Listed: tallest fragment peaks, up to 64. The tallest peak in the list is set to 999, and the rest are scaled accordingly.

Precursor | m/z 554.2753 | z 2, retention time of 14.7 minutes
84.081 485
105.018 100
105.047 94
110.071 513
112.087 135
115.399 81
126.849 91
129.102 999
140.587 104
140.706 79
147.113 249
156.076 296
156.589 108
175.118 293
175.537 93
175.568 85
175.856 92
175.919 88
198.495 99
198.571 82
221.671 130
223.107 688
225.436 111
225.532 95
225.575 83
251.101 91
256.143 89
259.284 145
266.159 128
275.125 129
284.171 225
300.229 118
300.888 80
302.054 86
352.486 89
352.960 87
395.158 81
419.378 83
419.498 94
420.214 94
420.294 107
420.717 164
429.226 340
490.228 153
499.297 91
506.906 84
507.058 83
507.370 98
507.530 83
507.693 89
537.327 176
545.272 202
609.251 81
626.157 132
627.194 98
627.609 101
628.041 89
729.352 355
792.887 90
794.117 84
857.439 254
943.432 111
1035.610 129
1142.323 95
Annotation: 147.11 [y1], 284.17 [y2], 499.30 [y4], 729.35 [y6], 857.44 [y7], 429.23 [y7++], 251.10 [b2], 609.25 [b5], 129.10 [y1-H2O], 266.16 [y2-H2O], 420.72 [y7-NH3++], 943.43 [b8-H2O], 223.11 [a2], 545.27 [prec-H2O++], 84.08 [immonium K-NH3], 110.07 [immonium H]
Proposed sequence: SYKDDSKHK (confidence 99%)
Modifications: none
Molecular formula: C47H74N14O17
Matched intensity: 49%
Backbone bonds with an ion: 5 of 8
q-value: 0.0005
Source protein: Bcl-2-associated transcription factor 1 (BCLAF1, Q9NYF8)
Observed mass: 1106.536 Da
Order not shown by the fragments: S1-Y2, S6-K7

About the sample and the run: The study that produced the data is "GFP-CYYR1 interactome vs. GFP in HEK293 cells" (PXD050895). The sample derives from Homo sapiens. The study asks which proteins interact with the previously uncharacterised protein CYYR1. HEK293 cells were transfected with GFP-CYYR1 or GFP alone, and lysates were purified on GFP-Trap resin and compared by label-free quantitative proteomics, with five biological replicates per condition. Experimental condition: strain: HEK293; material: cell lysate; extract: GFP-Trap affinity pull-down. Digestion protease: trypsin. Fragment spectra were generated by HCD and measured on Q Exactive HF-X.